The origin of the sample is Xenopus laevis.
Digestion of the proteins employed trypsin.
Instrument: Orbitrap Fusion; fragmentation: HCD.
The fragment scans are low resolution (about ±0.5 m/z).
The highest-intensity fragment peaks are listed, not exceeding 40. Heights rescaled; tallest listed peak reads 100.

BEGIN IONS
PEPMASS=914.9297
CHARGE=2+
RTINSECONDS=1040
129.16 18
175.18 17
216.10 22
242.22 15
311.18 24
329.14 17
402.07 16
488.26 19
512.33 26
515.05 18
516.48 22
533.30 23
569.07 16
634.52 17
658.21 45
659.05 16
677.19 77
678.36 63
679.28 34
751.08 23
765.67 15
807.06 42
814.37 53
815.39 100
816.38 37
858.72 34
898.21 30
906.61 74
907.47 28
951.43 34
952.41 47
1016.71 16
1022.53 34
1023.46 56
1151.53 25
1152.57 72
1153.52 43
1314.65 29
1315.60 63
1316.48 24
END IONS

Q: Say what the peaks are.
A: {"175.18": "y1", "533.30": "y4", "677.19": "y6", "814.37": "y7", "951.43": "y8", "1022.53": "y9", "1151.53": "y10", "1314.65": "y11", "658.21": "y11(2+)", "751.08": "y12(2+)", "858.72": "y14(2+)", "329.14": "b3", "1152.57": "b9", "311.18": "b3-H2O", "1153.52": "b9 M+1"}

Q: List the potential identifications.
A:
1) LSQWYEAHHGSLNMR: 0.95

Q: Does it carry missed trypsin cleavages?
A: It has none.

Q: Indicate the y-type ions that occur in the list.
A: y1, y4, y6, y7, y8, y9, y10, y11, y12 and y14.

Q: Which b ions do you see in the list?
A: b3 and b9.

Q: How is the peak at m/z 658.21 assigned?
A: The peak at m/z 658.21 comes from y11(2+), that is, the last 11 residues (YEAHHGSLNMR), charge 2+.